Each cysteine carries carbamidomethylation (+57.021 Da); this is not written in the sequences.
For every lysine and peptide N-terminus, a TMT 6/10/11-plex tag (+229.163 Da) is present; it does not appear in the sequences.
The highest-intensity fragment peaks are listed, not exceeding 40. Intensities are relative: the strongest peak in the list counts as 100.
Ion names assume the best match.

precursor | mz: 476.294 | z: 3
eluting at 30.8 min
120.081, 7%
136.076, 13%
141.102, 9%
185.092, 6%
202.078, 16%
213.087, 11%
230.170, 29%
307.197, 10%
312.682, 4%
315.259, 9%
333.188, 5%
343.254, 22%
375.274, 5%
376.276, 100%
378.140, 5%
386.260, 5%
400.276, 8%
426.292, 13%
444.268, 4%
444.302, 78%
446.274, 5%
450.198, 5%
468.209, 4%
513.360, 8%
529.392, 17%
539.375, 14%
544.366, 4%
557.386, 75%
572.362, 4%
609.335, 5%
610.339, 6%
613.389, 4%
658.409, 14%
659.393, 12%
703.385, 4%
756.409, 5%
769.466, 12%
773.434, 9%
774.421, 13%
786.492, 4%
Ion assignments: 376.276 is y1, 544.366 is y3, 658.409 is y4, 773.434 is y5, 343.254 is b1, 444.302 is b2, 557.386 is b3, 769.466 is b5, 756.409 is y5-NH3, 426.292 is b2-H2O, 539.375 is b3-H2O, 315.259 is a1, 529.392 is a3, 185.092 is internal-PD-CO, 213.087 is internal-PD, 230.170 is intact tag
Sequences that fit:
#1 ITLPDNS[-18.0106]VK - good, 85%
Calculated mass: 1425.8597 Da
Explained intensity: 72%
From protein: Threonine--tRNA ligase (thrS, A0A1Z3W040)
Observed mass: 1425.860 Da
Stretches of unproven order: S7-V8

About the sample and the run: The sample is from Chryseobacterium sp. P567. A doxycycline-degrading bacterium, Chryseobacterium sp. WX1, was studied to understand the molecular basis of doxycycline degradation. Cells were grown in triplicate in degradation medium with or without doxycycline (50 mg/L) for 24 h, and proteomes were compared by TMT-labelled quantitative proteomics, with the pooled TMT sample fractionated into 14 runs. The sample: strain: WX1; material: cells; time: 24 h; medium: doxycycline degradation medium. Enzymatic digestion was performed using trypsin. Acquisition: HCD on Orbitrap Exploris 480.